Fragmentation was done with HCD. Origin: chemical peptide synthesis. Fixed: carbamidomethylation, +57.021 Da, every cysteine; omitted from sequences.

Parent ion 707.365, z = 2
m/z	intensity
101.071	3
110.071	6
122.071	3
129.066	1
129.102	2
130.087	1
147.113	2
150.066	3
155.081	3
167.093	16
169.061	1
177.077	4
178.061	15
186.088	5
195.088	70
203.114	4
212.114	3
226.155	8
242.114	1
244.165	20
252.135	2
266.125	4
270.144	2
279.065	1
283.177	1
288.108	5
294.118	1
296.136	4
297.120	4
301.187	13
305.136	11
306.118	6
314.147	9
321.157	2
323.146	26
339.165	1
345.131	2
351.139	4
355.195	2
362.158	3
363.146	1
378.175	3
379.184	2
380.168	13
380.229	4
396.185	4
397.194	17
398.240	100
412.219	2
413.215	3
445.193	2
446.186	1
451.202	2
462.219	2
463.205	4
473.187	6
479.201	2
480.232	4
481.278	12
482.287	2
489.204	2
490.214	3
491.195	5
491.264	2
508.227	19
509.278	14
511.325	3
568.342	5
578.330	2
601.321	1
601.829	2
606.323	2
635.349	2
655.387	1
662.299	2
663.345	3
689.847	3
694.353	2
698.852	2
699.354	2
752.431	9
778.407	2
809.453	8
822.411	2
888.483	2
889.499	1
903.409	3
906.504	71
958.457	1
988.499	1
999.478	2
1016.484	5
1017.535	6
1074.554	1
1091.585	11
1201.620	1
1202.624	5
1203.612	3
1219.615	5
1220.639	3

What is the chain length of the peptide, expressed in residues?
It has 15 residues.

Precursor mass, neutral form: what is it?
The m/z less the proton mass (1.00728), all multiplied by 2, is 1412.715 Da.

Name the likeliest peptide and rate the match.
* GHQGQPGPSGLPGPK (99%)

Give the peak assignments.
y1 (147.113), y2 (244.165), y3 (301.187), y4 (398.240), y5 (511.325), y6 (568.342), y8 (752.431), y9 (809.453), y10 (906.504), y12 (1091.585), b2 (195.088), b3 (323.146), b4 (380.168), b5 (508.227), b7 (662.299), b10 (903.409), b11 (1016.484), y1-H2O (129.102), y1-NH3 (130.087), y2-H2O (226.155), y3-H2O (283.177), y4-H2O (380.229), y11-NH3 (1017.535), y11-NH3^2 (509.278), y12-NH3 (1074.554), y13-H2O (1201.620), y13-NH3 (1202.624), y13-H2O^2 (601.321), b2-H2O (177.077), b3-H2O (305.136), b3-NH3 (306.118), b4-H2O (362.158), b4-NH3 (363.146), b5-H2O (490.214), b5-NH3 (491.195), a2 (167.093), a5 (480.232), a11 (988.499), precursor-NH3^2 (698.852), internal-PG (155.081), internal-QG (186.088), internal-GPS (242.114), internal-PGP (252.135), internal-HQ (266.125), internal-QGQ (314.147), internal-PGPS (339.165), internal-PSGL (355.195), internal-PGPSG (396.185), internal-HQGQ (451.202), imm(Q) (101.071), imm(H) (110.071), precursor-NH3^2 M+1 (699.354)